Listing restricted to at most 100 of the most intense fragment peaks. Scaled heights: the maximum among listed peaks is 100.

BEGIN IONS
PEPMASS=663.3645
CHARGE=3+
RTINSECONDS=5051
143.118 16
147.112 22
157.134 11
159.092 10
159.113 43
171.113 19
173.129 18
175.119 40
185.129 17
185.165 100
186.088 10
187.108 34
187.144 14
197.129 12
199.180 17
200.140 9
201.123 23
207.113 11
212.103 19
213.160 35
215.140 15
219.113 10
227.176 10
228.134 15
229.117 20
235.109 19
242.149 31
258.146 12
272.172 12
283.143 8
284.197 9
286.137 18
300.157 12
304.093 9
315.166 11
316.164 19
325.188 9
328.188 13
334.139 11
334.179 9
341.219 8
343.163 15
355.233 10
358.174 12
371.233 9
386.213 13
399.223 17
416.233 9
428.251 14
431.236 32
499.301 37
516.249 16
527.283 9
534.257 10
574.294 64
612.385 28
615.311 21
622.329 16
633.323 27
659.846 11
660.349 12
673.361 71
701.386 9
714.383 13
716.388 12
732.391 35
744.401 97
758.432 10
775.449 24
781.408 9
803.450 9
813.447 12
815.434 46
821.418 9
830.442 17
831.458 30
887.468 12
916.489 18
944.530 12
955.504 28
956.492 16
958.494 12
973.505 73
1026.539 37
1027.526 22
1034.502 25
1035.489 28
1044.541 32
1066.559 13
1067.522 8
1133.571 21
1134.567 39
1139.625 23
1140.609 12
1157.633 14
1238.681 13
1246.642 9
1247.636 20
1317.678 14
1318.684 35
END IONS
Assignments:
y1 175.119
y4 431.236
y5 574.294
y6 673.361
y7 744.401
y8 815.434
y9 916.489
y10 973.505
y11 1044.541
y12 1157.633
b2 187.108
b3 334.179
b6 633.323
b7 732.391
b8 831.458
y10-H2O 955.504
y11-H2O 1026.539
y11-NH3 1027.526
y12-H2O 1139.625
y12-NH3 1140.609
y13-H2O 1238.681
b3-H2O 316.164
b6-H2O 615.311
b7-H2O 714.383
b8-H2O 813.447
a2 159.113
AV-CO internal 143.118
LA-CO internal 157.134
AV internal 171.113
LA internal 185.129
LV-CO internal 185.165
NA internal 186.088
DL-CO internal 201.123
SF-CO internal 207.113
LV internal 213.160
FA internal 219.113
DL internal 229.117
SF internal 235.109
LAG internal 242.149
VLA internal 284.197
ADL internal 300.157
DLV internal 328.188
FAD internal 334.139
VLAG internal 341.219
ADLV internal 399.223
Rank 1: VSFADLVVLAGTAAVE[+14.0157]NAAR [fairly confident, 90%]
Formula: C88H146N24O28
Calculated monoisotopic mass: 1987.0738 Da
Precursor error: -1.1 ppm
Observed mass: 1987.072 Da
Order not fixed by the main ion series: V1-S2, A4-L6, N17-A19

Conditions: The sample comes from Maribacter sp. MAR_2009_72. Conditions of this sample: strain: MAR_2009_72 (DSM 29384); material: cells; medium: HaHa_100V with 0.3 g/L casamino acids; treatment: galactose; dose: 2 g/L; time: harvest at OD600 0.25. Digestion: trypsin. How were the spectra acquired? On Q Exactive HF, using HCD.